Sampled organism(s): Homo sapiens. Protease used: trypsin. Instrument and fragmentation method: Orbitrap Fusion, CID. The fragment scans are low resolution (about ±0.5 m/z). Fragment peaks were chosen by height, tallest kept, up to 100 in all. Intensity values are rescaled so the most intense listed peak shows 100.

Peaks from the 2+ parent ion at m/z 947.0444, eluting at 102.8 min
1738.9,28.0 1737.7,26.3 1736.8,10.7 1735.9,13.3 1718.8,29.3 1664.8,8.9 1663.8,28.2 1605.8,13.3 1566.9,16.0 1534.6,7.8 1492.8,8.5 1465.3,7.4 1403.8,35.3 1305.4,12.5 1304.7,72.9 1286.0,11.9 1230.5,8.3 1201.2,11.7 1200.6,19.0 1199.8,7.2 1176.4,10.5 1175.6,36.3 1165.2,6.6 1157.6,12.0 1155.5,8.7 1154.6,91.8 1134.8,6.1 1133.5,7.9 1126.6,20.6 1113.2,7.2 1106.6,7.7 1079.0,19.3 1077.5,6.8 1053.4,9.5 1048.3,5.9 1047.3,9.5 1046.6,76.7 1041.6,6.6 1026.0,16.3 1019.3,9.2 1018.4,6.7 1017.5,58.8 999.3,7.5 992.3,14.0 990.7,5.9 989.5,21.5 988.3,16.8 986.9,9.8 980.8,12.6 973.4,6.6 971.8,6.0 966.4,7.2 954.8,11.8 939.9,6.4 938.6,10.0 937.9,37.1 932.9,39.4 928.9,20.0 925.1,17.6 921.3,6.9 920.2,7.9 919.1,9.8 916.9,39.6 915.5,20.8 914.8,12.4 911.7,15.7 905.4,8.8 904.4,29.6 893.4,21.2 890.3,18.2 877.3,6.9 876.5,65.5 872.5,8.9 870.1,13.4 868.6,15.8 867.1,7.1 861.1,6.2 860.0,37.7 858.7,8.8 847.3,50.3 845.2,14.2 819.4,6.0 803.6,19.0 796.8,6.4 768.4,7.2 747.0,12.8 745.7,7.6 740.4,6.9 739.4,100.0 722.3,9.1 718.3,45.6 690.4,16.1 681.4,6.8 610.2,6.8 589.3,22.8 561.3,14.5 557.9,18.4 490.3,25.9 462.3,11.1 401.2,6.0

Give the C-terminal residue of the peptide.
Arginine (R)

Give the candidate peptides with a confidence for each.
{"(tmt)-PYVEEGLHPQIIIR": "very high, 99%"}

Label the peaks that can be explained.
ion	m/z
y3	401.2
a2	462.3
b2	490.3
a3	561.3
b3	589.3
a4 or b10^2	690.4
b4	718.3
y6	739.4
y6+i	740.4
b11^2	747.0
b12^2	803.6
a5	819.4
b5	847.3
b13^2	860.0
y7	876.5
b6	904.4
b6+i	905.4
p-H2O^2	937.9
y8	989.5
y8+i	990.7
b7-H2O	999.3
b7	1017.5
b7+i	1018.4
y9	1046.6
a8	1126.6
b8	1154.6
b8+i	1155.5
y10-H2O	1157.6
y10	1175.6
y11	1304.7
y12	1403.8
b11	1492.8
y13	1566.9
b12	1605.8
b13	1718.8

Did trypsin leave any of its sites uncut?
No missed cleavages.

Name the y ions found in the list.
y3, y6, y7, y8, y9, y10, y11, y12 and y13.

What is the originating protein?
T-complex protein 1 subunit eta (CCT7, Q99832), residues 110 to 123.

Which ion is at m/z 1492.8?
m/z 1492.8: b11, the first 11 residues (PYVEEGLHPQI), charge 1+.